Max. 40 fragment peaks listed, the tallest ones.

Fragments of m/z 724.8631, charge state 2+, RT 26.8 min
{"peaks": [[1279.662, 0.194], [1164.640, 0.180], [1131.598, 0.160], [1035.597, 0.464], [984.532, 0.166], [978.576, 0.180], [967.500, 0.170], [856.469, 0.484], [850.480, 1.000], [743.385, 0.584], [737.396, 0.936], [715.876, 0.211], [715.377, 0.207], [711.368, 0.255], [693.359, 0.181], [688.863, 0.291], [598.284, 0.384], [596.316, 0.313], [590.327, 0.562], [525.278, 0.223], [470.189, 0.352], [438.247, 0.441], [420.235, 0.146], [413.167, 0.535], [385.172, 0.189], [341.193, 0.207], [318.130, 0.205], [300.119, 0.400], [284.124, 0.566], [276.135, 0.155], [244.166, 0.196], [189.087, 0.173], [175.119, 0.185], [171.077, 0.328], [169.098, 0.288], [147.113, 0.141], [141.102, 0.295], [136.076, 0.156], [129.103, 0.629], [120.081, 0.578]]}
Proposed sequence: STEFQLFASPHGK - 99%
PTMs: none
Calculated monoisotopic mass: 1447.7096 Da
Precursor mass error: +1.4 ppm
Neutral mass: 1447.712 Da
Stretches of unproven order: S1-T2, H11-G12
Interpreted peaks: {"120.081": "imm(F)", "129.103": "y1-18", "147.113": "y1", "171.077": "b2-18", "189.087": "b2", "300.119": "b3-18", "318.130": "b3", "341.193": "y3", "420.235": "y4-18", "438.247": "y4", "525.278": "y5", "596.316": "y6", "743.385": "y7", "856.469": "y8", "967.500": "y9-17", "984.532": "y9", "1131.598": "y10"}

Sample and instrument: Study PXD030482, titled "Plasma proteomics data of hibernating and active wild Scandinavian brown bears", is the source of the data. The specimen is from Ursus arctos arctos. EDTA plasma denatured with deoxycholate, reduced, alkylated, 50K MWCO filtration, permeate trypsin digested, StageTip desalted; nanoLC (C18, 60 min gradient) Q Exactive HF, data-dependent top-20 HCD, positive mode. The digest was prepared with trypsin. Recorded with HCD fragmentation (instrument: Q Exactive HF).